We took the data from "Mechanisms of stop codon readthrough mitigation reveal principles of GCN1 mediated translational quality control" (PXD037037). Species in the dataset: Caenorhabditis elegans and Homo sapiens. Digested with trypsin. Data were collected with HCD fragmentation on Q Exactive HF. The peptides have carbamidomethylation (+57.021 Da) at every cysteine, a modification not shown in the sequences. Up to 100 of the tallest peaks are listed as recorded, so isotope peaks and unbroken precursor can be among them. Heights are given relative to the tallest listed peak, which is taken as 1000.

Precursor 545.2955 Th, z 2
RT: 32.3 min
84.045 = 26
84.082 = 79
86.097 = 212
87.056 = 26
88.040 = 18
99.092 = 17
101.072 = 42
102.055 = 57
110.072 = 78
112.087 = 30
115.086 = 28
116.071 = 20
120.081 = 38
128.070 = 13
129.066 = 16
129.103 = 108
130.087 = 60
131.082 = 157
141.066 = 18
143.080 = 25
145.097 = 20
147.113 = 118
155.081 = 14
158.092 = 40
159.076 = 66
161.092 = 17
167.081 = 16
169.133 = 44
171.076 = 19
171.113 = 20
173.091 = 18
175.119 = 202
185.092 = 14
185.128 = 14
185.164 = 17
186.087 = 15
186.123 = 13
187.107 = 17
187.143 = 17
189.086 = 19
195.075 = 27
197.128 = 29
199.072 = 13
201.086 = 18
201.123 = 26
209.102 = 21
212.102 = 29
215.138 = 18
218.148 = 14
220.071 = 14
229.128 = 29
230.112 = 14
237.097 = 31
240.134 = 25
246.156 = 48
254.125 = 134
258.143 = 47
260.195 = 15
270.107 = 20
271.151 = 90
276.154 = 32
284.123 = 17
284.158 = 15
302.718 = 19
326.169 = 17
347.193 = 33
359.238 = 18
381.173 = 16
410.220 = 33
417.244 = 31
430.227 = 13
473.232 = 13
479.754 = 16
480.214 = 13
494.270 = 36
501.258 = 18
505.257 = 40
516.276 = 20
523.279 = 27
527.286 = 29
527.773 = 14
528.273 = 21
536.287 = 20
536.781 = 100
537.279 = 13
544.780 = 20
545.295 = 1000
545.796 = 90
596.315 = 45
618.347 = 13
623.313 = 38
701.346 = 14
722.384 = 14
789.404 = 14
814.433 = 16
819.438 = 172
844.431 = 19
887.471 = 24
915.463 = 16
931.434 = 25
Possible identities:
  NRPVEFTAR	99%
Calculated mass: 1088.5727 Da; Bond coverage: 6 of 8; Observed mass: 1088.576 Da
Annotation: 175.119 y1 +R | 246.156 y2 +A | 494.270 y4 +FT | 623.313 y5 +E | 722.384 y6 +V | 819.438 y7 +P | 410.220 y7²⁺ | 271.151 b2 +NR | 596.315 b5 +PVE | 844.431 b7 +FT | 915.463 b8 +A | 158.092 y1-NH3 | 229.128 y2-NH3 | 479.754 y8-NH3²⁺ | 254.125 b2-NH3 | 87.056 a1 | 887.471 a8 | 536.287 precursor-H2O²⁺ | 536.781 precursor-NH3²⁺ | 545.295 precursor²⁺ | 326.169 int(PVE) | 84.045 imm(E-H2O) | 102.055 imm(E) | 112.087 imm(R-NH3) | 120.081 imm(F) | 537.279 precursor-NH3²⁺+i | 545.796 precursor²⁺+i